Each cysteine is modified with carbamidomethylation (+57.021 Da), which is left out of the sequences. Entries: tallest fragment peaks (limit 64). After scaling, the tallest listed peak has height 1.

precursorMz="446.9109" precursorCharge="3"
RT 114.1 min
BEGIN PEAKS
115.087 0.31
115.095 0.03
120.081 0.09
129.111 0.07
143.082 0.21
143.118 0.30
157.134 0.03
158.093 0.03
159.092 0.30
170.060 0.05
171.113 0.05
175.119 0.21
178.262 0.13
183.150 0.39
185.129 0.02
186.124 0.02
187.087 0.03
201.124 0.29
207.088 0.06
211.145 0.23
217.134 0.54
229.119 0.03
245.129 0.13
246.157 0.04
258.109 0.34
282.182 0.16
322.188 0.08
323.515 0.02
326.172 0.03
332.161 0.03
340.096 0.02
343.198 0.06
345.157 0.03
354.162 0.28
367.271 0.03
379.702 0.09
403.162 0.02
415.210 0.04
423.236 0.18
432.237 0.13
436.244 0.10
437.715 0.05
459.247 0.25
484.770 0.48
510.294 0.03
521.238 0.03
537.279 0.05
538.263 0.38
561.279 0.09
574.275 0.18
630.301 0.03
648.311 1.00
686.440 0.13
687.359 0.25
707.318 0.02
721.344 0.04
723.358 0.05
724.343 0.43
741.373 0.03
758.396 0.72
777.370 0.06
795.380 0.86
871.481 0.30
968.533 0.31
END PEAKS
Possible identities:
  AADIPLAIDHFR	99%
Calculated monoisotopic mass: 1337.7092 Da | Error: +1.3 ppm | Intensity explained: 38% | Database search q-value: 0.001
Ion assignments: 175.119 is y(1) +R; 322.188 is y(2) +F; 459.247 is y(3) +H; 574.275 is y(4) +D; 687.359 is y(5) +I; 758.396 is y(6) +A; 379.702 is y(6)(2+); 871.481 is y(7) +L; 436.244 is y(7)(2+); 968.533 is y(8) +P; 484.770 is y(8)(2+); 143.082 is b(2) +AA; 258.109 is b(3) +D; 158.093 is y(1)-NH3; 741.373 is y(6)-NH3; 115.087 is a(2); 282.182 is internal PLA; 326.172 is internal DIP; 510.294 is internal PLAID; 120.081 is imm(F)

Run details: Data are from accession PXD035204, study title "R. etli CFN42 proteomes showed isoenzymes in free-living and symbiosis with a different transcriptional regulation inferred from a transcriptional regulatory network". Origin (species): Rhizobium etli CFN 42. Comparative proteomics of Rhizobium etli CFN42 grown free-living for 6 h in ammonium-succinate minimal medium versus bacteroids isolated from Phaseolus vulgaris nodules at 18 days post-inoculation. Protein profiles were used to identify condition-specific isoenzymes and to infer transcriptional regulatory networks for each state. Recorded for this sample: strain: CFN42; material: free-living cells; setting: free-living culture; time: 6 h growth; medium: minimal medium with ammonium chloride and succinate. Protease: trypsin. Acquisition details: instrument LTQ, fragmentation HCD.